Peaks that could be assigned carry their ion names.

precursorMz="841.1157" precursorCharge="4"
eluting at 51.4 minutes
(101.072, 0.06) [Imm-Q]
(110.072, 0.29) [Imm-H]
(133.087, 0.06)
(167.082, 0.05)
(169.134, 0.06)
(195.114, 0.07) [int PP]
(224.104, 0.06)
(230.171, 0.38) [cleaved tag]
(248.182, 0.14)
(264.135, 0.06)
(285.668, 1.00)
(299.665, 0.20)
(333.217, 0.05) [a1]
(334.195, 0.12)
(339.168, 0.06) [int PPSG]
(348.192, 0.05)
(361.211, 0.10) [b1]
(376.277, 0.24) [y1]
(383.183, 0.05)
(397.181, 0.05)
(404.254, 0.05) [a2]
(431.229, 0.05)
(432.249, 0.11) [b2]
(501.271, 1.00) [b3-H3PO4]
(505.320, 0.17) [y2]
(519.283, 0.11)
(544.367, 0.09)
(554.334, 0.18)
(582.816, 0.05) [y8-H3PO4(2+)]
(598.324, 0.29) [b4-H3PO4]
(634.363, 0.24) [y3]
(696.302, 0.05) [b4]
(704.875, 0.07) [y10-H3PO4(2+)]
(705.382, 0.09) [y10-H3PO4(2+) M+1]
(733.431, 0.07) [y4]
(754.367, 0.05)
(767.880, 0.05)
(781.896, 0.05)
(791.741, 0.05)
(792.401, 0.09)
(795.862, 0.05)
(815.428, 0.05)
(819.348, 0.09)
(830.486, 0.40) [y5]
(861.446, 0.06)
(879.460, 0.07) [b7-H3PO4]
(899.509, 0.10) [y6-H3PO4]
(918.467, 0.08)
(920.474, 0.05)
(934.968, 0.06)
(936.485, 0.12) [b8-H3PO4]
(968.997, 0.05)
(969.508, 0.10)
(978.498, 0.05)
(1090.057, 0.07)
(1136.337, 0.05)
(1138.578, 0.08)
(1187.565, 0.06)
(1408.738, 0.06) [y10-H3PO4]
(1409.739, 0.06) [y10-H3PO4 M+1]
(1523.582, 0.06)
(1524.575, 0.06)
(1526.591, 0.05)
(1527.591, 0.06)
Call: (tmt)-MAS(ph)PPPSGPPS(ph)AAHT(ph)PFHQS(ph)PVEEK(tmt)
Confidence: very high
Modified residues: a TMT 6/10/11-plex tag on the N-terminus, phosphorylation on S3, phosphorylation on S11, phosphorylation on T15, phosphorylation on S20 and a TMT 6/10/11-plex tag on K25; Chemical formula: C130[13C]8H215N33[15N]2O52P4S; Share of listed intensity explained: 53%; Bond coverage: 8 of 24; From protein: Microtubule-associated protein 1A (Map1a, Q9QYR6); Position in protein: 989-1013

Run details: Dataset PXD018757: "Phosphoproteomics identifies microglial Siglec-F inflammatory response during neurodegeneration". The sample comes from Mus musculus. Digestion of the proteins employed trypsin. The spectra were recorded with HCD fragmentation.